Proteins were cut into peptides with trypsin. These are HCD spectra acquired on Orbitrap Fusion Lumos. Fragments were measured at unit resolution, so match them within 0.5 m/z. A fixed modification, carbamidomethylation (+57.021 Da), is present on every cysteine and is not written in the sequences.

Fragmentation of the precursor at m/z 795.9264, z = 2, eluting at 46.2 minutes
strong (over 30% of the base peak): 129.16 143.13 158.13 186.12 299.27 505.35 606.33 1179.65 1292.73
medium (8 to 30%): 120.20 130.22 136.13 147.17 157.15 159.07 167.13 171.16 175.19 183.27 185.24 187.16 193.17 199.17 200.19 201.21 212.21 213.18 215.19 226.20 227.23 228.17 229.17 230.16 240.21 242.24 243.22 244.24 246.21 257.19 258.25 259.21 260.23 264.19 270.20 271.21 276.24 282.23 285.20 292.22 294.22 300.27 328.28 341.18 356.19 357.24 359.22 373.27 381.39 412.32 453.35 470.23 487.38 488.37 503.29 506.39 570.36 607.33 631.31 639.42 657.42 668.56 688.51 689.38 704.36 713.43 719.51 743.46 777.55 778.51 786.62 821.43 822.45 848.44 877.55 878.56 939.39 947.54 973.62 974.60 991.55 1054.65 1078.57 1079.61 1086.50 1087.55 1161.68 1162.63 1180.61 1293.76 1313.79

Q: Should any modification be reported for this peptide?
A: Negative.

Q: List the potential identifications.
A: NAIITSNGTLTPNFK
Confidence: 0.99

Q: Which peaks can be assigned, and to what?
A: 147.17 (y_1) | 294.22 (y_2) | 505.35 (y_4) | 606.33 (y_5) | 719.51 (y_6) | 877.55 (y_8) | 991.55 (y_9) | 1078.57 (y_10) | 1179.65 (y_11) | 1292.73 (y_12) | 186.12 (b_2) | 299.27 (b_3) | 412.32 (b_4) | 129.16 (y_1-H2O) | 276.24 (y_2-H2O) | 1161.68 (y_11-H2O) | 1162.63 (y_11-NH3) | 282.23 (b_3-NH3) | 158.13 (a_2) | 271.21 (a_3) | 120.20 (imm. F) | 506.39 (y_4 isotope) | 607.33 (y_5 isotope) | 878.56 (y_8 isotope) | 1079.61 (y_10 isotope) | 1180.61 (y_11 isotope) | 1293.76 (y_12 isotope)

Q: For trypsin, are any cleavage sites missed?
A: Missed sites: 0.

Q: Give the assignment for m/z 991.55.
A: m/z 991.55 is due to y_9, that is, the last 9 residues (NGTLTPNFK), charge 1+.